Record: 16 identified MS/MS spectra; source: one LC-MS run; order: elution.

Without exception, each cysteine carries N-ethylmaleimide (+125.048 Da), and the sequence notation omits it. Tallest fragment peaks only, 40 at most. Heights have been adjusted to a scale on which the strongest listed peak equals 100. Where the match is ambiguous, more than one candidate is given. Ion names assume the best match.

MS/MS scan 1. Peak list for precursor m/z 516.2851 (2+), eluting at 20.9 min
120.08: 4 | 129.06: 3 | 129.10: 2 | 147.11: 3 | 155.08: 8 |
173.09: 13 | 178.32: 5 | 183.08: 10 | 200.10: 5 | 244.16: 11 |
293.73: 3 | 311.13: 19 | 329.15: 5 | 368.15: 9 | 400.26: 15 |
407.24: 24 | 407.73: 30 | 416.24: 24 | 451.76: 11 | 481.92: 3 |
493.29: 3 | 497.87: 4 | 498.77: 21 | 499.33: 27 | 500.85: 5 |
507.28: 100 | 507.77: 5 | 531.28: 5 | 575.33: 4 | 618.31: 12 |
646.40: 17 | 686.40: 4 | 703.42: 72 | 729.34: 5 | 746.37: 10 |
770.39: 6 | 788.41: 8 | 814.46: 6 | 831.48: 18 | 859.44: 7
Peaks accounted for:
| m/z | ion |
|---|---|
| 147.11 | y1 +K |
| 244.16 | y2 +P |
| 400.26 | y3 +R |
| 499.33 | y4 +V |
| 646.40 | y5 +F |
| 703.42 | y6 +G |
| 831.48 | y7 +Q |
| 416.24 | y7++ |
| 451.76 | y8++ +A |
| 329.15 | b3 +EAQ |
| 788.41 | b7 |
| 129.10 | y1-H2O |
| 686.40 | y6-NH3 |
| 814.46 | y7-NH3 |
| 407.73 | y7-NH3++ |
| 183.08 | b2-H2O |
| 311.13 | b3-H2O |
| 368.15 | b4-H2O |
| 770.39 | b7-H2O |
| 173.09 | a2 |
| 507.28 | prec-H2O++ |
| 507.77 | prec-NH3++ |
| 200.10 | internal AQ |
| 120.08 | imm. F |
Proposed peptides:
1. EAQGFVRPK | secure
Modifications: none; Chemical formula: C46H74N14O13; Calculated monoisotopic mass: 1030.5560 Da; Neutral mass: 1030.556 Da; Stretches of unproven order: none

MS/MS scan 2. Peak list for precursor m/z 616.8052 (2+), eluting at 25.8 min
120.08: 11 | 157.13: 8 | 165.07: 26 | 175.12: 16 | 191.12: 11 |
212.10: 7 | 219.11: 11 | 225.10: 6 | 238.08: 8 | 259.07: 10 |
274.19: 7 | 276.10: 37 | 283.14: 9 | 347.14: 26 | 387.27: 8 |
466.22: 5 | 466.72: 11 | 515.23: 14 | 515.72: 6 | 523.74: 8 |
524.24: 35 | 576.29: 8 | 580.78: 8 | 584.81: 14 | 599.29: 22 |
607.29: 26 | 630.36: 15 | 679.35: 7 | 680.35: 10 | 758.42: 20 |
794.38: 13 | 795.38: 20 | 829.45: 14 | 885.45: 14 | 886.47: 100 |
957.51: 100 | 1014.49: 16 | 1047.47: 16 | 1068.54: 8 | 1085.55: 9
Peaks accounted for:
| m/z | ion |
|---|---|
| 175.12 | y1 +R |
| 274.19 | y2 +V |
| 387.27 | y3 +L |
| 630.36 | y5 +NE |
| 758.42 | y6 +Q |
| 829.45 | y7 +A |
| 886.47 | y8 +G |
| 957.51 | y9 +A |
| 1085.55 | y10 +Q |
| 276.10 | b2 +M(ox)Q |
| 347.14 | b3 +A |
| 1068.54 | y10-NH3 |
| 212.10 | b2-CH4SO |
| 259.07 | b2-NH3 |
| 283.14 | b3-CH4SO |
| 584.81 | prec-CH4SO++ |
Proposed peptides:
1. M(ox)QAGAQNELVR | secure
Modifications: oxidation on M1; Chemical formula: C49H85N17O18S; Calculated monoisotopic mass: 1231.5979 Da; Neutral mass: 1231.596 Da; Stretches of unproven order: N7-E8

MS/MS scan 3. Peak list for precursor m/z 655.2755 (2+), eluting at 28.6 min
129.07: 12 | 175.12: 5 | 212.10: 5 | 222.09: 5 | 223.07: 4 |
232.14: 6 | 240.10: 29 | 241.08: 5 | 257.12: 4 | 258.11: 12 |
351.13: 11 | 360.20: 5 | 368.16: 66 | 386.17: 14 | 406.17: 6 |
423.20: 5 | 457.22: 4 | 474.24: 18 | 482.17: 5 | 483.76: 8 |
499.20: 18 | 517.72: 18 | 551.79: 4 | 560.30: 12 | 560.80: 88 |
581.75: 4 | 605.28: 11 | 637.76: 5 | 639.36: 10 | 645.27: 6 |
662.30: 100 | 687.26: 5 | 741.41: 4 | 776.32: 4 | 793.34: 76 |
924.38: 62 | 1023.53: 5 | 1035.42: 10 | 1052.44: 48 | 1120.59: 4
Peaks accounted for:
| m/z | ion |
|---|---|
| 175.12 | y1 +R |
| 232.14 | y2 +G |
| 360.20 | y3 +Q |
| 474.24 | y4 +N |
| 605.28 | y5 +M |
| 662.30 | y6 +G |
| 793.34 | y7 +M |
| 924.38 | y8 +M |
| 1052.44 | y9 +Q |
| 258.11 | b2 +EQ |
| 386.17 | b3 +Q |
| 457.22 | y4-NH3 |
| 645.27 | y6-NH3 |
| 776.32 | y7-NH3 |
| 1035.42 | y9-NH3 |
| 240.10 | b2-H2O |
| 241.08 | b2-NH3 |
| 368.16 | b3-H2O |
| 499.20 | b4-H2O |
| 687.26 | b6-H2O |
| 257.12 | internal QQ |
Proposed peptides:
1. EQQMMGMNQGR | secure
Modifications: none; Chemical formula: C49H84N18O18S3; Calculated monoisotopic mass: 1308.5373 Da; Neutral mass: 1308.536 Da; Stretches of unproven order: E1-Q2

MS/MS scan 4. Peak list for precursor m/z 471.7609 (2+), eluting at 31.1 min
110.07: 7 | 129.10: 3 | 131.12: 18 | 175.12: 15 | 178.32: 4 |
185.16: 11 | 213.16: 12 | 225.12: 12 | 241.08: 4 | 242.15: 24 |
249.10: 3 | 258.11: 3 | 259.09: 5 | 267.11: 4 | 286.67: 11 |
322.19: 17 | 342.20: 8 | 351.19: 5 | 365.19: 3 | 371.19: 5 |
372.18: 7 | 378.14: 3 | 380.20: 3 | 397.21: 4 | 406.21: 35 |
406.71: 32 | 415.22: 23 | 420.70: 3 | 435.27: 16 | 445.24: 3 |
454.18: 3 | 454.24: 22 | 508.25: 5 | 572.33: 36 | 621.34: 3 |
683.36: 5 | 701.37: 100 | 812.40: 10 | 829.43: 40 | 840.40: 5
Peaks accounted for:
| m/z | ion |
|---|---|
| 175.12 | y1 +R |
| 322.19 | y2 +F |
| 435.27 | y3 +I |
| 572.33 | y4 +H |
| 286.67 | y4++ |
| 701.37 | y5 +E |
| 351.19 | y5++ |
| 829.43 | y6 +Q |
| 415.22 | y6++ |
| 242.15 | b2 +IQ |
| 371.19 | b3 +E |
| 508.25 | b4 +H |
| 621.34 | b5 +I |
| 683.36 | y5-H2O |
| 812.40 | y6-NH3 |
| 406.21 | y6-H2O++ |
| 406.71 | y6-NH3++ |
| 225.12 | b2-NH3 |
| 249.10 | internal EH-H2O |
| 258.11 | internal QE |
| 267.11 | internal EH |
| 110.07 | imm. H |
Proposed peptides:
1. IQEHIFR | secure
Modifications: none; Chemical formula: C43H67N13O11; Calculated monoisotopic mass: 941.5083 Da; Neutral mass: 941.507 Da; Stretches of unproven order: none

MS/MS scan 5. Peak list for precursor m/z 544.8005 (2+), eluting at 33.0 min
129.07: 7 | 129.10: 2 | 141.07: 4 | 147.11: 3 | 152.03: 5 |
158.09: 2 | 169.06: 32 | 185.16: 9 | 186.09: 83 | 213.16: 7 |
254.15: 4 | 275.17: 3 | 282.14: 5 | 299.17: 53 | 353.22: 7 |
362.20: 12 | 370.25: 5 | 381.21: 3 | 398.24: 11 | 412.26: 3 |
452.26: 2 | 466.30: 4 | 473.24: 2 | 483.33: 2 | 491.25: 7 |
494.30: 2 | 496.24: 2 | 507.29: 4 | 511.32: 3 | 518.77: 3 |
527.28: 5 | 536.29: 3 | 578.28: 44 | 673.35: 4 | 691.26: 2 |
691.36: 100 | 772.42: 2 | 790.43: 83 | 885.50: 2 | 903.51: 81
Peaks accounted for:
| m/z | ion |
|---|---|
| 147.11 | y1 +K |
| 275.17 | y2 +Q |
| 362.20 | y3 +S |
| 491.25 | y4 +E |
| 578.28 | y5 +S |
| 691.36 | y6 +L |
| 790.43 | y7 +V |
| 903.51 | y8 +L |
| 452.26 | y8++ |
| 186.09 | b2 +GQ |
| 299.17 | b3 +L |
| 398.24 | b4 +V |
| 511.32 | b5 +L |
| 129.10 | y1-H2O |
| 473.24 | y4-H2O |
| 673.35 | y6-H2O |
| 772.42 | y7-H2O |
| 885.50 | y8-H2O |
| 507.29 | y9-H2O++ |
| 169.06 | b2-NH3 |
| 282.14 | b3-NH3 |
| 381.21 | b4-NH3 |
| 494.30 | b5-NH3 |
| 158.09 | a2 |
| 370.25 | a4 |
| 483.33 | a5 |
| 536.29 | prec-NH3++ |
| 185.16 | internal LV-CO |
| 213.16 | internal LV |
Proposed peptides:
1. GQLVLSESQK | secure
Modifications: none; Chemical formula: C46H81N13O17; Calculated monoisotopic mass: 1087.5873 Da; Neutral mass: 1087.586 Da; Stretches of unproven order: G1-Q2

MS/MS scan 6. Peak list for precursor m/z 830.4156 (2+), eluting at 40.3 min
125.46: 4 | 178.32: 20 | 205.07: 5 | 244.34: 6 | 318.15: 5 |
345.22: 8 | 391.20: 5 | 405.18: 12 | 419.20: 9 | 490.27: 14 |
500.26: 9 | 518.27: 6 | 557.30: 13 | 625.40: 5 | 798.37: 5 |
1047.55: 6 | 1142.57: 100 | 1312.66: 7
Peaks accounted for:
| m/z | ion |
|---|---|
| 345.22 | y3 +PTK |
| 557.30 | y5 +PD |
| 1142.57 | y12 |
| 1312.66 | y14 +GL |
| 405.18 | b4 |
| 518.27 | b5 +L |
| 500.26 | b5-H2O |
| 490.27 | a5 |
| 205.07 | internal M(ox)G |
| 318.15 | internal M(ox)GL |
| 419.20 | internal TM(ox)GL |
Proposed peptides:
1. VTM(ox)GLPTTGSAAPDPTK | probable
Modifications: oxidation on M3; Chemical formula: C70H118N18O26S; Calculated monoisotopic mass: 1658.8185 Da; Neutral mass: 1658.817 Da; Stretches of unproven order: V1-M3, P6-A12, P13-D14, P15-K17

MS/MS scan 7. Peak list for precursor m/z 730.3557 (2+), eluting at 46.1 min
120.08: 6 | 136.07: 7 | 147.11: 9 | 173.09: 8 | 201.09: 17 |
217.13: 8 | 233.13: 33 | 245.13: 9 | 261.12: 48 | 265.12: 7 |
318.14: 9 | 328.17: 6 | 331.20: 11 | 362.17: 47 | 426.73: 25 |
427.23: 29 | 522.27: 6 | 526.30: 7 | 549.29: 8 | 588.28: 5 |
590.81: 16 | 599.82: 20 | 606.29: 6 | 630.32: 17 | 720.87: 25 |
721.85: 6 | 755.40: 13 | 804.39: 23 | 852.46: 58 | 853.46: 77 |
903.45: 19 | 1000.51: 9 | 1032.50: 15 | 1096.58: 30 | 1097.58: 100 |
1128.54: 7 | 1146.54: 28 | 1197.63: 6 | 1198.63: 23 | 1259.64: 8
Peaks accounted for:
| m/z | ion |
|---|---|
| 147.11 | y1 +K |
| 526.30 | y4 +HLE |
| 804.39 | y6 +YD |
| 903.45 | y7 +V |
| 1032.50 | y8 +E |
| 1146.54 | y9 +N |
| 1259.64 | y10 +I |
| 630.32 | y10++ |
| 201.09 | b2 +AE |
| 1128.54 | y9-H2O |
| 173.09 | a2 |
| 721.85 | prec-NH3++ |
| 136.07 | imm. Y |
Proposed peptides:
1. AEINEVYDHLEK | secure
Modifications: none; Chemical formula: C64H98N16O23; Calculated monoisotopic mass: 1458.6991 Da; Neutral mass: 1458.697 Da; Stretches of unproven order: A1-E2, Y7-D8, H9-E11

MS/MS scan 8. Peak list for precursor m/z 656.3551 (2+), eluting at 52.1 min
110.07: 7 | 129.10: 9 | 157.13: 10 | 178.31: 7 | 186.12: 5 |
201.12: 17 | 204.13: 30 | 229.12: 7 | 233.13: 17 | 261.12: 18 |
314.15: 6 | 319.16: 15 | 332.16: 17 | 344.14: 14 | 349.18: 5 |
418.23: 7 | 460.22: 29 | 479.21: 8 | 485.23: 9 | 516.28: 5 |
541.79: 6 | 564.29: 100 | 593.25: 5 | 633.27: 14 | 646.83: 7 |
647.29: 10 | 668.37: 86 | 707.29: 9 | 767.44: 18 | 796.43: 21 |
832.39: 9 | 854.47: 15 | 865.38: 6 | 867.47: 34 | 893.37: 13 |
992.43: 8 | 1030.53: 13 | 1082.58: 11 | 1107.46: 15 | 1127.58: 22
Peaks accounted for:
| m/z | ion |
|---|---|
| 668.37 | y6 |
| 796.43 | y7 +Q |
| 867.47 | y8 +A |
| 1030.53 | y9 +Y |
| 1127.58 | y10 +P |
| 564.29 | y10++ |
| 516.28 | b5 |
| 157.13 | a2 |
| 233.13 | internal PY-CO |
| 261.12 | internal PY |
| 332.16 | internal PYA |
| 460.22 | internal PYAQ |
Proposed peptides:
1. ALPYAQPPLGER | probable
Modifications: none; Chemical formula: C60H94N16O17; Calculated monoisotopic mass: 1310.6983 Da; Neutral mass: 1310.696 Da; Stretches of unproven order: A1-L2, P7-R12

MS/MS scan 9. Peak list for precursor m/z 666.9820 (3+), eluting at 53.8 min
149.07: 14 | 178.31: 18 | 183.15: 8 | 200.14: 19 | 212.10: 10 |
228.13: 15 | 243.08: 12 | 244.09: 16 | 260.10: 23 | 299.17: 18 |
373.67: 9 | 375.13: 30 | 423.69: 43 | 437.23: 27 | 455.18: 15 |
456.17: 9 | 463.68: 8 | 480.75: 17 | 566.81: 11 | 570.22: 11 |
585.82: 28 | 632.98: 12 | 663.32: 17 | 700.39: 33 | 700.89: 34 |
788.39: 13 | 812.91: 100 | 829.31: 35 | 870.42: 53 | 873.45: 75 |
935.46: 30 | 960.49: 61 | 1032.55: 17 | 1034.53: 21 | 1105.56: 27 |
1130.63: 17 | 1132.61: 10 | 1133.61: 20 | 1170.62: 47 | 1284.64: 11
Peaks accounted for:
| m/z | ion |
|---|---|
| 663.32 | y5 |
| 873.45 | y7 +PL |
| 437.23 | y7++ |
| 960.49 | y8 +S |
| 480.75 | y8++ |
| 1170.62 | y10 +PL |
| 585.82 | y10++ |
| 812.91 | y14++ |
| 870.42 | y15++ +D |
| 260.10 | b2 +MQ |
| 375.13 | b3 +D |
| 829.31 | b7 |
| 243.08 | b2-NH3 |
| 212.10 | internal PN |
| 244.09 | internal QD |
| 455.18 | internal QDPN |
| 456.17 | internal DPNE |
Proposed peptides:
1. MQDPNENPLSPLSHTYR | probable
Modifications: none; Chemical formula: C85H131N25O29S; Calculated monoisotopic mass: 1997.9265 Da; Neutral mass: 1997.924 Da; Stretches of unproven order: M1-Q2, P4-N7, P8-L9, P11-L12, S13-R17

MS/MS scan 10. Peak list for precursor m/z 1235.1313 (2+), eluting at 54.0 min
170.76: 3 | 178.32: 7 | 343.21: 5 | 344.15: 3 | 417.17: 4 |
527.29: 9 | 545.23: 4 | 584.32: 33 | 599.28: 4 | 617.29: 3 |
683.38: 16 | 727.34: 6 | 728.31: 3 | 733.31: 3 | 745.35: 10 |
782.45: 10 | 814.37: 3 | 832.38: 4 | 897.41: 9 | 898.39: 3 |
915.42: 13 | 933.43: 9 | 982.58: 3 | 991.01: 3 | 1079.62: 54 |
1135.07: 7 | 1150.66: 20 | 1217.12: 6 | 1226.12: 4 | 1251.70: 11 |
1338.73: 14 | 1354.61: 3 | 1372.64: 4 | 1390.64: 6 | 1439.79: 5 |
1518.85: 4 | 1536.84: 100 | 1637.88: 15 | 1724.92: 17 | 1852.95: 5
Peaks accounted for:
| m/z | ion |
|---|---|
| 343.21 | y3 +PAR |
| 527.29 | y5 +PS |
| 584.32 | y6 +G |
| 683.38 | y7 +V |
| 782.45 | y8 +V |
| 1079.62 | y11 +PSL |
| 1150.66 | y12 +A |
| 1251.70 | y13 +T |
| 1338.73 | y14 +S |
| 1439.79 | y15 +T |
| 1536.84 | y16 +P |
| 1637.88 | y17 +T |
| 1724.92 | y18 +S |
| 991.01 | y20++ +QQ |
| 1135.07 | y24++ |
| 617.29 | b7 |
| 745.35 | b8 +Q |
| 832.38 | b9 +S |
| 933.43 | b10 +T |
| 1390.64 | b15 |
| 599.28 | b7-H2O |
| 727.34 | b8-H2O |
| 728.31 | b8-NH3 |
| 814.37 | b9-H2O |
| 915.42 | b10-H2O |
| 1372.64 | b15-H2O |
| 1226.12 | prec-H2O++ |
| 344.15 | internal SQQ |
Proposed peptides:
1. SISGGSQQSTPTSTAPSLVVGPSPAR | secure
Modifications: none; Chemical formula: C103H173N31O39; Calculated monoisotopic mass: 2468.2507 Da; Neutral mass: 2468.248 Da; Stretches of unproven order: S1-I2, S3-S6, P16-L18, P22-S23, P24-R26

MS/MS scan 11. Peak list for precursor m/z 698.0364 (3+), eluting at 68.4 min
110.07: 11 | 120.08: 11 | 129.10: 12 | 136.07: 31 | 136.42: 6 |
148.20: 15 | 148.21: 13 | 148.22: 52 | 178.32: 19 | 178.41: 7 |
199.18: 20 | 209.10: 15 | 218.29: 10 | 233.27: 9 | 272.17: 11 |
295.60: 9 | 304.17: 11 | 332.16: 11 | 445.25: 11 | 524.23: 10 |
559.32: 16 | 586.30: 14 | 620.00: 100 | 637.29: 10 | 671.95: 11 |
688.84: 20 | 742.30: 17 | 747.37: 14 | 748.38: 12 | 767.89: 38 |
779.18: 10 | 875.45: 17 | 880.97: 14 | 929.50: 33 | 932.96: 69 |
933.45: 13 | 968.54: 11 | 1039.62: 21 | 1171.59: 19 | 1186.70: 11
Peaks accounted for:
| m/z | ion |
|---|---|
| 272.17 | y2 +PR |
| 767.89 | y13++ |
| 880.97 | y15++ +LL |
| 929.50 | y16++ +P |
| 620.00 | y16+++ |
| 332.16 | b3 +AYP |
| 445.25 | b4 +L |
| 304.17 | a3 |
| 110.07 | imm. H |
| 120.08 | imm. F |
| 136.07 | imm. Y |
Proposed peptides:
1. AYPLLHPPSLPSFEDRPR | probable
Modifications: none; Chemical formula: C97H146N26O26; Calculated monoisotopic mass: 2091.0902 Da; Neutral mass: 2091.087 Da; Stretches of unproven order: A1-Y2, H6-R16, P17-R18

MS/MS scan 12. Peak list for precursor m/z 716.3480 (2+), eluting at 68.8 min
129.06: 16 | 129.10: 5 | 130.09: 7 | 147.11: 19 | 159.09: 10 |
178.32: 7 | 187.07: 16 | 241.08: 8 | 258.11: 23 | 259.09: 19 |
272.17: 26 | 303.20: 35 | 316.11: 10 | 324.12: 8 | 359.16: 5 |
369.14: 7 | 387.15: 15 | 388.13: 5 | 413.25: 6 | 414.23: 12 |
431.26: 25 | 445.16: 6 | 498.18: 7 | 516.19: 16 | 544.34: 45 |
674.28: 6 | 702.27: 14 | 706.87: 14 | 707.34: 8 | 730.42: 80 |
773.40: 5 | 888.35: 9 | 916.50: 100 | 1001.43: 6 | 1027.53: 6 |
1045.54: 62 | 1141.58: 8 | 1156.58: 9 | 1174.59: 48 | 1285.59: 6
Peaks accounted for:
| m/z | ion |
|---|---|
| 147.11 | y1 +K |
| 303.20 | y3 +GV |
| 431.26 | y4 +Q |
| 544.34 | y5 +L |
| 730.42 | y6 +W |
| 916.50 | y7 +W |
| 1045.54 | y8 +E |
| 1174.59 | y9 +E |
| 129.06 | b2 +AG |
| 258.11 | b3 +E |
| 387.15 | b4 +E |
| 516.19 | b5 +E |
| 702.27 | b6 +W |
| 888.35 | b7 +W |
| 1001.43 | b8 +L |
| 1285.59 | b11 +QGV |
| 129.10 | y1-H2O |
| 130.09 | y1-NH3 |
| 413.25 | y4-H2O |
| 414.23 | y4-NH3 |
| 1027.53 | y8-H2O |
| 1156.58 | y9-H2O |
| 369.14 | b4-H2O |
| 498.18 | b5-H2O |
| 359.16 | a4 |
| 674.28 | a6 |
| 707.34 | prec-H2O++ |
| 187.07 | internal GE |
| 241.08 | internal EE-H2O |
| 259.09 | internal EE |
| 316.11 | internal GEE |
| 388.13 | internal EEE |
| 159.09 | imm. W |
Proposed peptides:
1. AGEEEWWLQGVK | secure
Modifications: none; Chemical formula: C66H94N16O20; Calculated monoisotopic mass: 1430.6830 Da; Neutral mass: 1430.681 Da; Stretches of unproven order: A1-G2, G10-V11

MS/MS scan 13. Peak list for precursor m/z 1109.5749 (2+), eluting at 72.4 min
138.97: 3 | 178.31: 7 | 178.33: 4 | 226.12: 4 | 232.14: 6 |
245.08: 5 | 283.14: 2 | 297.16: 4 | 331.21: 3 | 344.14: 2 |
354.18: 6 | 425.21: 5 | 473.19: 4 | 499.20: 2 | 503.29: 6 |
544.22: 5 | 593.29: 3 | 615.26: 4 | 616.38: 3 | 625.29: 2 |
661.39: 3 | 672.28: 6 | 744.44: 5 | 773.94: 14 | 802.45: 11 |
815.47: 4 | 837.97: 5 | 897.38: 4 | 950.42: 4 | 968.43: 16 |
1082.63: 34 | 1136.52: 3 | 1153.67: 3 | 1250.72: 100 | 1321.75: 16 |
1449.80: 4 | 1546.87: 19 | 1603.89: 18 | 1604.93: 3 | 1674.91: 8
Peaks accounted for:
| m/z | ion |
|---|---|
| 232.14 | y2 +GR |
| 331.21 | y3 +V |
| 503.29 | y5 +AT |
| 616.38 | y6 +I |
| 744.44 | y8 +GA |
| 815.47 | y9 +A |
| 1082.63 | y12 +PGL |
| 1153.67 | y13 +A |
| 1250.72 | y14 +P |
| 1321.75 | y15 +A |
| 661.39 | y15++ |
| 1449.80 | y16 +Q |
| 1546.87 | y17 +P |
| 773.94 | y17++ |
| 1603.89 | y18 +G |
| 802.45 | y18++ |
| 1674.91 | y19 +A |
| 837.97 | y19++ |
| 245.08 | b2 +DE |
| 344.14 | b3 +V |
| 473.19 | b4 +E |
| 544.22 | b5 +A |
| 615.26 | b6 +A |
| 672.28 | b7 +G |
| 968.43 | b10 +PQA |
| 1136.52 | b12 +PA |
| 950.42 | b10-H2O |
| 226.12 | internal PQ |
| 283.14 | internal GPQ |
| 297.16 | internal PQA |
| 354.18 | internal AGPQ |
Proposed peptides:
1. DEVEAAGPQAPAPGLAGAIATVGR | secure
Modifications: none; Chemical formula: C95H156N28O33; Calculated monoisotopic mass: 2217.1390 Da; Neutral mass: 2217.135 Da; Stretches of unproven order: D1-E2, P13-L15, G17-A18, A20-T21, G23-R24

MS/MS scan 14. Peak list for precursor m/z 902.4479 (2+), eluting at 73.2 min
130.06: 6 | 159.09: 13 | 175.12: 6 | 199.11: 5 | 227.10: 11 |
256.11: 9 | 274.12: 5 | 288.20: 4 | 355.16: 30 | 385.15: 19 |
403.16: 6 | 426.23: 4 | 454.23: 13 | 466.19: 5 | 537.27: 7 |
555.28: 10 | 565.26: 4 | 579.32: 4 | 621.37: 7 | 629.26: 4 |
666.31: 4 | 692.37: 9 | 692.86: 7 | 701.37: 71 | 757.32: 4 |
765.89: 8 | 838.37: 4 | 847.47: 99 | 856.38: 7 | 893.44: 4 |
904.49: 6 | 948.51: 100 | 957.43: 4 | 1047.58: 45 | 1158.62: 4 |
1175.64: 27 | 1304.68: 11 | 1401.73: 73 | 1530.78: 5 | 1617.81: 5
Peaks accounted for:
| m/z | ion |
|---|---|
| 175.12 | y1 +R |
| 288.20 | y2 +L |
| 621.37 | y5 +SFV |
| 847.47 | y7 +PE |
| 948.51 | y8 +T |
| 1047.58 | y9 +V |
| 1175.64 | y10 +Q |
| 1304.68 | y11 +E |
| 1401.73 | y12 +P |
| 701.37 | y12++ |
| 1530.78 | y13 +E |
| 765.89 | y13++ |
| 1617.81 | y14 +S |
| 274.12 | b2 +WS |
| 403.16 | b3 +E |
| 629.26 | b5 +PE |
| 757.32 | b6 +Q |
| 856.38 | b7 +V |
| 957.43 | b8 +T |
| 1158.62 | y10-NH3 |
| 579.32 | y10-H2O++ |
| 692.37 | y12-H2O++ |
| 692.86 | y12-NH3++ |
| 256.11 | b2-H2O |
| 385.15 | b3-H2O |
| 838.37 | b7-H2O |
| 893.44 | prec-H2O++ |
| 199.11 | internal TP |
| 227.10 | internal EP |
| 355.16 | internal PEQ |
| 426.23 | internal QVTP |
| 454.23 | internal PEQV |
| 555.28 | internal PEQVT |
| 159.09 | imm. W |
Proposed peptides:
1. WSEPEQVTPESFVLR | secure
Modifications: none; Chemical formula: C82H122N20O26; Calculated monoisotopic mass: 1802.8839 Da; Neutral mass: 1802.881 Da; Stretches of unproven order: P9-E10, S11-V13

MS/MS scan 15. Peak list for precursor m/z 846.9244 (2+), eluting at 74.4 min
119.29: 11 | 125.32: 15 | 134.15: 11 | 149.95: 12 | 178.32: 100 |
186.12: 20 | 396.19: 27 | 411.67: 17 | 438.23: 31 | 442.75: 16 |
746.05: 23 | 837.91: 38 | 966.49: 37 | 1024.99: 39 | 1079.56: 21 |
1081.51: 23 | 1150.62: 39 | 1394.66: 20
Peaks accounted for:
| m/z | ion |
|---|---|
| 438.23 | y4 |
| 966.49 | y9 |
| 1079.56 | y10 +L |
| 1150.62 | y11 +A |
| 1394.66 | y13 +DE |
| 186.12 | y2-H2O |
| 396.19 | b4-H2O |
| 837.91 | prec-H2O++ |
Proposed peptides:
1. QGLDEALDNTVVSFGK | probable
Modifications: none; Chemical formula: C73H117N19O27; Calculated monoisotopic mass: 1691.8366 Da; Neutral mass: 1691.834 Da; Stretches of unproven order: Q1-L3, D4-E5, D8-V12, S13-K16

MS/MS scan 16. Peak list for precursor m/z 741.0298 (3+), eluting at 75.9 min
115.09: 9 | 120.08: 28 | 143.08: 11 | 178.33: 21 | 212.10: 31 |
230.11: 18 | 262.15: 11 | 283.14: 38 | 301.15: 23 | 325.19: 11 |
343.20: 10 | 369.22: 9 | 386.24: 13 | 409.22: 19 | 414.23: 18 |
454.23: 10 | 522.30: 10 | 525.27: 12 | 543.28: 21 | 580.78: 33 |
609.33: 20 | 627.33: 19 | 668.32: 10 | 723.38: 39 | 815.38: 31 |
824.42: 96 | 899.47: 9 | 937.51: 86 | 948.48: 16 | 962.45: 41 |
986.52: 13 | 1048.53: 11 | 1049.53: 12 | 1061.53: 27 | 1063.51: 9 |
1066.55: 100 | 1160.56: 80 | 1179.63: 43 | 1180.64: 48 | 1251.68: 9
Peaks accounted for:
| m/z | ion |
|---|---|
| 948.48 | y8 |
| 1063.51 | y9 +D |
| 1160.56 | y10 +P |
| 580.78 | y10++ |
| 815.38 | b7 |
| 962.45 | b8 +F |
| 1061.53 | b9 +V |
| 120.08 | imm. F |
Proposed peptides:
1. MIHTGQFFVPDSLNMQIDK | probable
Modifications: none; Chemical formula: C99H153N25O29S2; Calculated monoisotopic mass: 2220.0707 Da; Neutral mass: 2220.068 Da; Stretches of unproven order: M1-F7, S12-K19
Apparently also in the isolation window: AASALEITNSIFSR (2+, m/z 740.39): b2 143.08, b3 230.11, y2 262.15, b4 301.15, y3 409.22, b5 414.23, y4 522.30, b6 543.28, y5 609.33, y6 723.38, y7 824.42, y8 937.51, y9 1066.55, y10 1179.63

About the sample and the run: The study's record names Yarrowia lipolytica and Rhodotorula toruloides. Experimental condition: strain: IFO0880; material: cells; method: label-free data-dependent acquisition, Orbitrap Fusion Lumos. Cleavage enzyme: trypsin. Ions fragmented via HCD.